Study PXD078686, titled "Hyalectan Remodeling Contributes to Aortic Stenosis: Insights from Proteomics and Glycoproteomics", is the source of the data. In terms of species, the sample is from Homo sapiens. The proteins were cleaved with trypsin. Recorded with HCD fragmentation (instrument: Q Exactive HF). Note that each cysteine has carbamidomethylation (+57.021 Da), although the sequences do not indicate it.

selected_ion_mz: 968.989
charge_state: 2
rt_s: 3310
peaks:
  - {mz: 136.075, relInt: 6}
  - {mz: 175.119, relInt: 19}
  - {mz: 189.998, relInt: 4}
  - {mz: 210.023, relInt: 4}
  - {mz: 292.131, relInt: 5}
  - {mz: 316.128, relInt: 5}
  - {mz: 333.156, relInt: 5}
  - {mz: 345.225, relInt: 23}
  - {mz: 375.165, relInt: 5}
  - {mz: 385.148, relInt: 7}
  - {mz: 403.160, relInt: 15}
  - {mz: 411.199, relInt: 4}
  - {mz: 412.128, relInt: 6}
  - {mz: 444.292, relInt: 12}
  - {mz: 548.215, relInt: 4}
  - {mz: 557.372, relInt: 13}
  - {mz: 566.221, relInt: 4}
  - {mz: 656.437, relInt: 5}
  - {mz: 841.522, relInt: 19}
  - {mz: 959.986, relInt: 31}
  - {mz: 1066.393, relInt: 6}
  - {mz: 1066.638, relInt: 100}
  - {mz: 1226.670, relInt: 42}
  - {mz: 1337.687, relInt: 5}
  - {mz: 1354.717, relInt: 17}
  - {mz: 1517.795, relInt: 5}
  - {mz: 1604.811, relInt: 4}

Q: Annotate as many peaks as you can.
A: Imm-Y at 136.08, y1 at 175.12, YQ internal at 292.13, b3-NH3 at 316.13, b3 at 333.16, y3 at 345.23, b4-NH3 at 403.16, PQGQ internal at 411.20, y4 at 444.29, y5 at 557.37, b5-NH3 at 566.22, y6 at 656.44, y8 at 841.52, p-H2O^2+ at 959.99, y10 at 1066.64, y11 at 1226.67, y12-NH3 at 1337.69, y12 at 1354.72, y13 at 1517.80, y14 at 1604.81

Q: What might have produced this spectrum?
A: QGFSYQCPQGQVIVAVR
Posterior probability: 99%
Other contenders: nothing close

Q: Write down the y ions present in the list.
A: y1, y3, y4, y5, y6, y8, y10, y11, y12, y13 and y14.